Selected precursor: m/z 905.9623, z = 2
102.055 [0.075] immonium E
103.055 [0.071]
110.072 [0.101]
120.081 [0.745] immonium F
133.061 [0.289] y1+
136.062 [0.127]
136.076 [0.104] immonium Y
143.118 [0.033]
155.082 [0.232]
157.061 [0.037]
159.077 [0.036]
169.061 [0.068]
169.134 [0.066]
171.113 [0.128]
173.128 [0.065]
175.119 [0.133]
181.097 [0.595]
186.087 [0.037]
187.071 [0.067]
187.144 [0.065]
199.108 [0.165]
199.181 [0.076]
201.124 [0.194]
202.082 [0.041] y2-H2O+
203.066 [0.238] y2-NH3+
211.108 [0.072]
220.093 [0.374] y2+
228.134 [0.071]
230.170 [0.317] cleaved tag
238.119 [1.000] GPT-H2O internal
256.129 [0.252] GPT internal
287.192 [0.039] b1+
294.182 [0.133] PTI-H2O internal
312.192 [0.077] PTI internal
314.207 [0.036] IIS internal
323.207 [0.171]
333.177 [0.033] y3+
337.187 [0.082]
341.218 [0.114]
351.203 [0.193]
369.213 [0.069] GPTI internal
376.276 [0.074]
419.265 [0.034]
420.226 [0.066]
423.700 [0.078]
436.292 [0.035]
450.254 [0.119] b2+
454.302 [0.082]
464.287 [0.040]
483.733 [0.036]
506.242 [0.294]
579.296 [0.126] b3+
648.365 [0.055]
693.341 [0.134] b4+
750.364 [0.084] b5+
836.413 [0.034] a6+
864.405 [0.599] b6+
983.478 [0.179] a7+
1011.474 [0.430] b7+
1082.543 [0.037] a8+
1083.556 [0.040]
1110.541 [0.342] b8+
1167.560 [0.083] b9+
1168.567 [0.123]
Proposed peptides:
* (tmt)-GYENGNFVGPTIISN, probability 99%
Mods: a TMT 6/10/11-plex tag on the N-terminus; Molecular formula: C78[13C]4H124N19[15N]O26; Monoisotopic mass: 1809.9100 Da; Cleavages seen: 12 of 14; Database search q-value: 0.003; Termini: one end was not made by the enzyme; Stretches of unproven order: P10-I12

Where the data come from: Sample origin: Mus musculus. Recorded for this sample: strain: C57BL/6 background; material: tibialis anterior muscle; health: mixed: healthy and Duchenne muscular dystrophy models; multiplexed genotypes: wild type, mdx, mdx52 (3 mice each); fraction: IEF fraction 09. Enzyme used for proteolysis: trypsin. Mass spectrometer: Q Exactive. Fragmentation method: HCD.